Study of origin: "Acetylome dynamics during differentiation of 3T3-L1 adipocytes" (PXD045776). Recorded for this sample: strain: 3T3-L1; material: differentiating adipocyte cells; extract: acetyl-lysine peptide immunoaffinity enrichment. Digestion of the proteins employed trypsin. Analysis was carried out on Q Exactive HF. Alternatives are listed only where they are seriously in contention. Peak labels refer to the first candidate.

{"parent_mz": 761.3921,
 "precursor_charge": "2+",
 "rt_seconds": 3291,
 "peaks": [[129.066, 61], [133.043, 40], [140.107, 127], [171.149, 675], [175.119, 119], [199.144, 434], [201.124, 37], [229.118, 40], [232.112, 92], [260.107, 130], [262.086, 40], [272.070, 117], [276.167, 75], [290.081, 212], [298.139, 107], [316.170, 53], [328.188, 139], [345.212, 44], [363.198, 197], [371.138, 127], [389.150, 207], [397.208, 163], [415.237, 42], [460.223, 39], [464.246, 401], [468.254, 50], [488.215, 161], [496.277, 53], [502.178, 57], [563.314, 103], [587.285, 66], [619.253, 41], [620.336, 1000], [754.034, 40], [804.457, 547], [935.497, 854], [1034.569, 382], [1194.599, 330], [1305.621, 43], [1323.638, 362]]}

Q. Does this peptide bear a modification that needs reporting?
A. Yes. Reportable: carbamidomethylation on C4 and propionylation on K7.

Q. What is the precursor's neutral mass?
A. By the relation M = (m/z − 1.00728) × 2, M is 1520.770 Da.

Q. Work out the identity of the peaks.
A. 620.336 -> y6, 935.497 -> y8, 171.149 -> a2, 804.457 -> y7, 199.144 -> b2, 464.246 -> y4, 1034.569 -> y9, 1323.638 -> y11, 1194.599 -> y10, 290.081 -> internal-EC[Carbamidomethyl], 389.150 -> internal-VEC[Carbamidomethyl], 363.198 -> y3, 488.215 -> b4, 328.188 -> b3, 260.107 -> internal-C[Carbamidomethyl]V, 371.138 -> internal-VEC[Carbamidomethyl]-18, 175.119 -> y1, 272.070 -> internal-EC[Carbamidomethyl]-18, 563.314 -> y5, 232.112 -> internal-C[Carbamidomethyl]V-28, 276.167 -> y2, 587.285 -> b5, 316.170 -> internal-MK[Propionyl], 468.254 -> y8^2+, 1305.621 -> y11-18, 415.237 -> internal-VMK[Propionyl], 133.043 -> Imm-C(cam), 262.086 -> internal-EC[Carbamidomethyl]-28, 229.118 -> internal-VE, 460.223 -> a4, 201.124 -> internal-VT

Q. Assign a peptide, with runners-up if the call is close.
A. VVEC[Carbamidomethyl]VMK[Propionyl]GVTSTR
Certainty: highly likely
Competing matches: none in contention